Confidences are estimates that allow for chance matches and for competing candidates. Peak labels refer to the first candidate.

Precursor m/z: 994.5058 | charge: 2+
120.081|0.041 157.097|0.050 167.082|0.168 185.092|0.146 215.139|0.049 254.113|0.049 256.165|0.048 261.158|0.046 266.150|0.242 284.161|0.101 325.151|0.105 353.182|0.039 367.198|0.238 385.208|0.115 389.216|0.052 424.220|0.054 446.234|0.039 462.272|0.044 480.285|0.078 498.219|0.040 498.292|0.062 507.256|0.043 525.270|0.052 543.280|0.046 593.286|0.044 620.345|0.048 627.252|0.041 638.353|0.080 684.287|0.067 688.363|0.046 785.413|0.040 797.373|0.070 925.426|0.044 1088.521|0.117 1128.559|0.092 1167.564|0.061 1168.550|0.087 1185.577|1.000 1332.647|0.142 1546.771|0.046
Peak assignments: [(261.158, "y(2)"), (389.216, "y(4)"), (688.363, "y(6)"), (1088.521, "y(10)"), (1185.577, "y(11)"), (593.286, "y(11)++"), (1332.647, "y(12)"), (1546.771, "y(14)"), (543.280, "b(6)"), (1167.564, "y(11)-H2O"), (1168.550, "y(11)-NH3"), (325.151, "b(4)-H2O"), (424.220, "b(5)-H2O"), (525.270, "b(6)-H2O"), (638.353, "b(7)-H2O"), (785.413, "b(8)-H2O"), (157.097, "internal SP-CO"), (167.082, "internal SP-H2O"), (185.092, "internal SP"), (215.139, "internal TL"), (266.150, "internal PSV-H2O"), (284.161, "internal PSV"), (385.208, "internal PSVT"), (498.219, "internal PPSSE"), (498.292, "internal PSVTL"), (684.287, "internal PPSSEE[Carbamidomethyl]"), (120.081, "imm. F")]
Potential peptides:
1. ASPSVTLFPPSSEE[Carbamidomethyl]LGANK (very low, 35%)

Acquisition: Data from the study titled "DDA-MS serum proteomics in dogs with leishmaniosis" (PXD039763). Species sampled: Canis lupus familiaris. Serum from healthy and Leishmania-infected dogs was pooled and processed by enrichment and fractionation to build a DDA spectral library for later SWATH-MS. Sample conditions: material: serum; extract: SCX elution 100 mM NH4HCO3. Enzyme used for proteolysis: trypsin. Data were collected on Q Exactive.